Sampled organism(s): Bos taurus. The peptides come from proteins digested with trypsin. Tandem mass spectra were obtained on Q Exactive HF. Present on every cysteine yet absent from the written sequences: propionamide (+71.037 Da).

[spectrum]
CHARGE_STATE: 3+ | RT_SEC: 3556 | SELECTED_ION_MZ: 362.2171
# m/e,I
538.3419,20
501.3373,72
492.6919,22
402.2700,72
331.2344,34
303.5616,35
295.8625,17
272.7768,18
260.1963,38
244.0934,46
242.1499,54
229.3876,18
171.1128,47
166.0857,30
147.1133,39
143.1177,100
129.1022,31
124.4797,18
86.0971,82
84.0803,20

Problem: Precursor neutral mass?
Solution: (m/z − 1.00728) × 3 = 1083.629 Da.

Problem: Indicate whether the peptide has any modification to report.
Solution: No, none to report.

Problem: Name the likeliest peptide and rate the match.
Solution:
  GIDQAVVAALK (99%)

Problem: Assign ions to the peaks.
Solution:
84.0803 → K-NH3 immonium
86.0971 → L/I immonium
129.1022 → y(1)-H2O
143.1177 → a(2)
147.1133 → y(1)
171.1128 → b(2)
242.1499 → int. VAA
244.0934 → int. DQ
260.1963 → y(2)
331.2344 → y(3)
402.2700 → y(4)
501.3373 → y(5)

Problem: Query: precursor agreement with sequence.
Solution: Theoretical m/z = 362.2169, thus error = +0.6 ppm.

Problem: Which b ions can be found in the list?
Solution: b2.

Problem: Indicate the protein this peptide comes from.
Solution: Glutathione hydrolase (GGT1, G3N2D8), residues 517 to 527.